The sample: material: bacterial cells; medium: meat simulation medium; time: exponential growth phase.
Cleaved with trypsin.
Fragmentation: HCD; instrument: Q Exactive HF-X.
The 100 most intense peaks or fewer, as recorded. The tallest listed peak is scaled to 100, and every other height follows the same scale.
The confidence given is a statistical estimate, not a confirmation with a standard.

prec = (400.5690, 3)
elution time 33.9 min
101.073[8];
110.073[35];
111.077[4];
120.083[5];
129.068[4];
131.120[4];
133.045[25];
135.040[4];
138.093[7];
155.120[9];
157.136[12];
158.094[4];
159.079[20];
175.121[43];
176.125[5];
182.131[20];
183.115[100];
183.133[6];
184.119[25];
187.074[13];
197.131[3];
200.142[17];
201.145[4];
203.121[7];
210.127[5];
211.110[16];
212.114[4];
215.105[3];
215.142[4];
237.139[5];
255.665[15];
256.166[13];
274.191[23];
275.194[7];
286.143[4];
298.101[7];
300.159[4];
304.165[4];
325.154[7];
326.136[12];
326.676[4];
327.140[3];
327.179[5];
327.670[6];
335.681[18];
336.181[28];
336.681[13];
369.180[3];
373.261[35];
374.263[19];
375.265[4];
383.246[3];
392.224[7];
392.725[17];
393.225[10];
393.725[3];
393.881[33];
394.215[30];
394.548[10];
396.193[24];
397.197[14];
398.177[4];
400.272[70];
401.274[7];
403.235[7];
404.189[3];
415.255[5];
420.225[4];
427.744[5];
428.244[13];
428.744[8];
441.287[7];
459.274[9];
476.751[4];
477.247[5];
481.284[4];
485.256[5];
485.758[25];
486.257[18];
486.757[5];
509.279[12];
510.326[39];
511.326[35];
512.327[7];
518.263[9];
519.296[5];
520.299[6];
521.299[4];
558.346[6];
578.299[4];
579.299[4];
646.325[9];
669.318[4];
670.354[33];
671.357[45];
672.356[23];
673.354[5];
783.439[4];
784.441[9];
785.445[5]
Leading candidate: KLQALGADVER
Conf.: high
Mods: none; Formula: C51H90N16O17; Theoretical neutral mass: 1198.6670 Da; Matched intensity: 7%; Bond coverage: 6 of 10; Observed mass: 1198.685 Da
What each peak is:
y1 175.121
y2 304.165
y3 403.235
y4 518.263
y6 646.325
b4 441.287
y1-NH3 158.094
Imm-Q 101.073
y1 iso1 176.125